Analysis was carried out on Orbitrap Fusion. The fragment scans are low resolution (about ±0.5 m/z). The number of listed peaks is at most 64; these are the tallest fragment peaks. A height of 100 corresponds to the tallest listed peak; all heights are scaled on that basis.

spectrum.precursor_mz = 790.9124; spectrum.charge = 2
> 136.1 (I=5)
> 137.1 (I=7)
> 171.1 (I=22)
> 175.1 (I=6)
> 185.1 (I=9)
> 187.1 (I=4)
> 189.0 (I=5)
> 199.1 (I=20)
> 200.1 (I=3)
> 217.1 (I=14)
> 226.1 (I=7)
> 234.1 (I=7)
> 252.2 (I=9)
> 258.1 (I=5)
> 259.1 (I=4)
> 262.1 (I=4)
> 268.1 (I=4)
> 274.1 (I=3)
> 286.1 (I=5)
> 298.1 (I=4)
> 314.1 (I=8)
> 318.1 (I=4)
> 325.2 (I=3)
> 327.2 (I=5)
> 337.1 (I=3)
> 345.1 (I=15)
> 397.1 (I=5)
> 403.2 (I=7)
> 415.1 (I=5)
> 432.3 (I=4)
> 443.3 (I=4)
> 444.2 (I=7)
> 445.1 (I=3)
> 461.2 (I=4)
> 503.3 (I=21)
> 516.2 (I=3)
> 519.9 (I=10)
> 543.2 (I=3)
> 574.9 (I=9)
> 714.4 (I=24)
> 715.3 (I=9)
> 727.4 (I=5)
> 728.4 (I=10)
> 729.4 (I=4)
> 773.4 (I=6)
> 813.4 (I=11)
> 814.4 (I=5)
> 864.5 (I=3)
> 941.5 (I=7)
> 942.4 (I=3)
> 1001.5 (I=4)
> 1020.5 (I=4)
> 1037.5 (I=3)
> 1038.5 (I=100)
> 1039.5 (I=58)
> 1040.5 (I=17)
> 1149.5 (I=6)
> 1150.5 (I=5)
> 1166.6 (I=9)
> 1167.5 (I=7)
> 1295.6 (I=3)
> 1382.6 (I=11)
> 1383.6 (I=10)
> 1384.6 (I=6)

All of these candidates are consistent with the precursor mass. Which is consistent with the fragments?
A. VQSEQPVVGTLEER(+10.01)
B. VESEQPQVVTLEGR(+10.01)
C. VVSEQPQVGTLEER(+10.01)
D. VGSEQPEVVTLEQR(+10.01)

Select C (VVSEQPQVGTLEER(+10.01)).

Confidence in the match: 0.99
Annotated peaks: 185.1: y(1), 314.1: y(2), 443.3: y(3), 714.4: y(6), 813.4: y(7), 941.5: y(8), 1038.5: y(9), 519.9: y(9)++, 1166.6: y(10), 1295.6: y(11), 1382.6: y(12), 199.1: b(2), 286.1: b(3), 415.1: b(4), 543.2: b(5), 1020.5: y(9)-H2O, 1149.5: y(10)-NH3, 574.9: y(10)-H2O++, 268.1: b(3)-H2O, 397.1: b(4)-H2O, 171.1: a(2), 258.1: a(3), 715.3: y(6) iso1, 814.4: y(7) iso1, 942.4: y(8) iso1, 1039.5: y(9) iso1, 1150.5: y(10)-NH3 iso1, 1167.5: y(10) iso1, 1383.6: y(12) iso1